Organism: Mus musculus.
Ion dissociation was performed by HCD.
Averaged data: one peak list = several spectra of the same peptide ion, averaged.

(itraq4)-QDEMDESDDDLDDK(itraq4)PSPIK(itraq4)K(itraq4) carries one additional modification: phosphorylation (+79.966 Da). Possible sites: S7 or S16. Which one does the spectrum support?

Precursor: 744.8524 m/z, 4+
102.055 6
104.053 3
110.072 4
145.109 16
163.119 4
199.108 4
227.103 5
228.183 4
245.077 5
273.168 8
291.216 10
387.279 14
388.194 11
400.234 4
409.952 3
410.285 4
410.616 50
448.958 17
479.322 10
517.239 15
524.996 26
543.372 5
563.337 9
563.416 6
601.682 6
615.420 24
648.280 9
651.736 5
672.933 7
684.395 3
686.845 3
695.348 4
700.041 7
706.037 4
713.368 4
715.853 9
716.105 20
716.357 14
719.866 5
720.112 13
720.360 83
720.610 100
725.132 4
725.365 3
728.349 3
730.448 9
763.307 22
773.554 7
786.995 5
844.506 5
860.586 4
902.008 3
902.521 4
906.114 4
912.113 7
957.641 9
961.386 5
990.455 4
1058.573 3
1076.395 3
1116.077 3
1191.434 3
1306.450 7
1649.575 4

Modified at S7: (itraq4)-QDEMDES(ph)DDDLDDK(itraq4)PSPIK(itraq4)K(itraq4). For y7(3+) at 410.616, y10(3+) at 524.996 and y7(2+) at 615.420, S7 gives a match and placement on S16 gives none.

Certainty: confident, 99%
Fragment matches:
- immonium E, 102.055
- immonium M, 104.053
- tag ion, 145.109
- internal DE, 245.077
- b1, 273.168
- y1, 291.216
- y4(2+), 387.279
- b2, 388.194
- y7(3+), 410.616
- y8(3+), 448.958
- y6(2+), 479.322
- b3, 517.239
- y10(3+), 524.996
- y11(3+), 563.337
- y2, 563.416
- y12(3+), 601.682
- y7(2+), 615.420
- b4, 648.280
- y8(2+), 672.933
- parent-H3PO4(4+), 720.360
- parent-H3PO4(4+) M+1, 720.610
- y9(2+), 730.448
- b5, 763.307
- y4, 773.554
- y10(2+), 786.995
- y11(2+), 844.506
- y5, 860.586
- y12(2+), 902.008
- y12(2+) M+1, 902.521
- y6, 957.641
- y15-H3PO4(2+), 1058.573
- b8-H3PO4, 1076.395
- y16-H3PO4(2+), 1116.077
- b9-H3PO4, 1191.434
- b10-H3PO4, 1306.450
- b13-H3PO4, 1649.575